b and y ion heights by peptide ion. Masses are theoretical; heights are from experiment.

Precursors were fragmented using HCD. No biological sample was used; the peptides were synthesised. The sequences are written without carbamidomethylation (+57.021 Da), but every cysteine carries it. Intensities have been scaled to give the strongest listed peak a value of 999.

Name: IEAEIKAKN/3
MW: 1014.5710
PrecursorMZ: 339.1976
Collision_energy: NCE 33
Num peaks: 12
133.061 999 y1
243.134 347 b2
261.156 541 y2
287.190 83 y5++
314.171 166 b3
332.193 583 y3
342.700 305 b6++
387.229 111 y7++
442.266 250 b8++
460.288 943 y4
573.372 555 y5
702.414 319 y6

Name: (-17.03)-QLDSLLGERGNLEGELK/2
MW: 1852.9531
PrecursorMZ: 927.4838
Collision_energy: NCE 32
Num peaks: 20
147.113 749 y1
225.123 100 b2
260.197 999 y2
340.150 210 b3
427.182 509 b4
446.261 529 y4
540.266 310 b5
575.304 110 y5
601.312 90 y11++
688.388 60 y6
757.912 410 y14++
995.516 140 b9
1166.580 180 b11
1201.617 400 y11
1279.664 160 b12
1314.701 170 y12
1408.707 390 b13
1465.728 180 b14
1594.771 639 b15
1707.855 130 b16

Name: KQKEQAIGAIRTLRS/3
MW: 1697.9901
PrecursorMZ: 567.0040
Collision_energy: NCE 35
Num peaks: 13
106.050 81 y1
257.161 105 b2
375.235 12 y3
385.256 23 b3
437.267 46 y8++
476.283 46 y4
493.809 46 y9++
529.327 128 y10++
593.357 314 y11++
657.878 511 y12++
662.888 12 b12++
721.926 999 y13++
785.955 523 y14++

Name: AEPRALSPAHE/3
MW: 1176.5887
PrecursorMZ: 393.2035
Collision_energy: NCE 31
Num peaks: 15
148.060 20 y1
201.087 280 b2
227.108 40 y4++
285.119 450 y2
356.156 50 y3
440.735 20 y8++
453.209 130 y4
489.262 999 y9++
540.241 60 y5
553.783 30 y10++
638.362 10 b6
653.325 10 y6
724.362 30 y7
725.394 10 b7
822.447 30 b8

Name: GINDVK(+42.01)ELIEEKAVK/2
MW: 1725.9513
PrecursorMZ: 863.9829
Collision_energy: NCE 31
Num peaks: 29
147.113 170 y1
171.113 240 b2
246.181 110 y2
285.156 150 b3
317.218 150 y3
400.183 400 b4
445.313 190 y4
499.251 230 b5
574.356 170 y5
614.861 90 y10++
664.395 130 y11++
669.357 70 b6
703.398 380 y6
721.909 110 y12++
741.396 70 b13++
778.930 260 y13++
798.399 100 b7
816.483 350 y7
911.483 70 b8
929.567 400 y8
1024.567 20 b9
1058.609 619 y9
1228.715 999 y10
1282.652 20 b11
1327.783 180 y11
1410.747 20 b12
1442.810 140 y12
1481.785 20 b13
1556.853 80 y13

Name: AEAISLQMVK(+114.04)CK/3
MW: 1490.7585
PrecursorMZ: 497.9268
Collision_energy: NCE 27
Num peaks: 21
147.113 100 y1
201.087 989 b2
272.124 330 b3
307.143 290 y2
324.679 70 y4++
385.208 110 b4
390.199 50 y5++
454.228 310 y6++
510.770 140 y7++
549.281 839 y3
554.286 420 y8++
585.324 80 b6
610.828 220 y9++
646.347 380 y10++
648.350 659 y4
713.383 100 b7
779.390 999 y5
844.423 50 b8
907.449 500 y6
1020.533 120 y7
1107.565 400 y8

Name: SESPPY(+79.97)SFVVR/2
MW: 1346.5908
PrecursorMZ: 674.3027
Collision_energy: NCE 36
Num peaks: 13
175.119 110 y1
217.082 120 b2
274.187 30 y2
304.114 20 b3
373.256 20 y3
474.223 549 y7++
520.324 20 y4
522.749 999 y8++
607.356 40 y5
850.386 90 y6
947.439 500 y7
1044.491 140 y8
1131.523 60 y9

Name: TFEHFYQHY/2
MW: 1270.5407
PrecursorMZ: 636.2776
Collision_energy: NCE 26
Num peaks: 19
182.081 110 y1
249.123 519 b2
319.140 899 y2
378.166 160 b3
447.199 150 y3
447.698 779 y6++
477.211 30 b7++
512.220 579 y7++
515.225 420 b4
545.741 849 b8++
585.754 380 y8++
610.262 430 y4
662.293 410 b5
757.330 759 y5
825.357 310 b6
894.389 719 y6
953.415 999 b7
1023.432 569 y7
1090.474 60 b8

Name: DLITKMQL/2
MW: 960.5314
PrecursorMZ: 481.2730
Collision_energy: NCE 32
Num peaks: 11
132.102 612 y1
229.118 806 b2
260.160 129 y2
342.202 64 b3
391.201 193 y3
443.250 64 b4
519.296 322 y4
620.344 999 y5
702.385 64 b6
733.428 612 y6
830.444 32 b7

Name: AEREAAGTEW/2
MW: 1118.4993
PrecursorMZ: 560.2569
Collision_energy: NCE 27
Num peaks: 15
201.087 10 b2
205.097 519 y1
334.140 50 y2
357.188 20 b3
393.691 20 b8++
458.212 20 b9++
486.231 20 b4
492.209 20 y4
557.268 70 b5
563.246 10 y5
628.305 130 b6
685.326 100 b7
786.374 290 b8
915.417 999 b9
919.427 10 y8

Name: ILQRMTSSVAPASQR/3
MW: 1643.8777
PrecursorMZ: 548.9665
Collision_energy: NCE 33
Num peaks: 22
175.119 50 y1
227.175 50 b2
279.653 400 y5++
315.172 70 y6++
372.215 10 b6++
390.210 80 y3
459.247 20 b8++
461.247 160 y4
511.335 10 b4
558.299 999 y5
629.337 270 y6
645.833 10 y12++
709.862 150 y13++
728.405 30 y7
743.423 30 b6
766.404 80 y14++
815.437 20 y8
830.455 30 b7
902.469 20 y9
917.487 200 b8
1016.556 100 b9
1087.593 80 b10

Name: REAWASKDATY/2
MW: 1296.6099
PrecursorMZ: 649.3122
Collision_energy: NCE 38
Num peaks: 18
182.081 360 y1
283.129 400 y2
286.151 110 b2
351.172 20 b6++
357.188 180 b3
415.219 30 b7++
472.733 999 b8++
508.251 430 b9++
543.267 460 b4
558.775 60 b10++
597.288 130 y5
614.305 909 b5
684.320 150 y6
701.337 949 b6
755.357 20 y7
829.432 410 b7
944.458 809 b8
1015.496 120 b9

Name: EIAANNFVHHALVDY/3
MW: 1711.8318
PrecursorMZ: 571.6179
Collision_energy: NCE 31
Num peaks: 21
182.081 999 y1
243.134 170 b2
297.108 679 y2
314.171 50 b3
396.177 70 y3
509.261 20 y4
567.278 30 b10++
580.298 50 y5
602.797 70 b11++
607.801 20 y10++
613.294 20 b6
659.339 30 b12++
664.823 50 y11++
700.341 90 y12++
717.357 40 y6
735.860 140 y13++
766.386 20 b14++
854.416 60 y7
953.484 40 y8
1100.552 20 y9
1214.595 20 y10

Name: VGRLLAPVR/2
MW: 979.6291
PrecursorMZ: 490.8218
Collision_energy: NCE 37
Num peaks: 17
157.097 70 b2
175.119 999 y1
274.187 20 y2
305.705 60 b6++
313.198 270 b3
371.240 230 y3
412.777 60 y7++
426.282 50 b4
441.288 70 y8++
442.277 370 y4
539.366 130 b5
555.361 450 y5
610.404 809 b6
668.445 460 y6
707.456 60 b7
806.525 200 b8
824.547 70 y7